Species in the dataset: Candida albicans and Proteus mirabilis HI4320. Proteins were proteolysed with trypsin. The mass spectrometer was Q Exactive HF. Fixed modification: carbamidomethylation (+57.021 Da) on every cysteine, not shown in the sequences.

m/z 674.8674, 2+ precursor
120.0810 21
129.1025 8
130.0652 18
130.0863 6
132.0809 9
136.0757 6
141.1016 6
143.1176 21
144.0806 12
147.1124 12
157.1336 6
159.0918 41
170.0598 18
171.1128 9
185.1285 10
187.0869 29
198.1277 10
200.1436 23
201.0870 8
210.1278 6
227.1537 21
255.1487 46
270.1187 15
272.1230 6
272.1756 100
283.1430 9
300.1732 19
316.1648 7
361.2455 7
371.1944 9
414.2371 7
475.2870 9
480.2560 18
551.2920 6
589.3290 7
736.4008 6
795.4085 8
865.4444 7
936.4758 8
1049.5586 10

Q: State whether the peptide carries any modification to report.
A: No, nothing to report.

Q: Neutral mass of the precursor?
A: With 1.00728 as the proton mass, (m/z − 1.00728) × 2 = 1347.720 Da.

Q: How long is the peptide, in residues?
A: 11 amino acid residues.

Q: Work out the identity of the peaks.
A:
  272.1756 a2
  159.0918 imm W
  120.0810 imm F
  300.1732 b2
  147.1124 y1
  185.1285 internal LA
  1049.5586 y9
  475.2870 y4
  201.0870 internal AE
  936.4758 y8
  129.1025 y1-18
  589.3290 y5
  361.2455 y3
  865.4444 y7
  130.0863 y1-17
  736.4008 y6
  157.1336 internal LA-28

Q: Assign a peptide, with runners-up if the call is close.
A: WILAEFNNTIK
How sure: high
Other possibilities: -

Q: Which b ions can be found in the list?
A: b2.

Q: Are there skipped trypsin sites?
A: Missed sites: 0.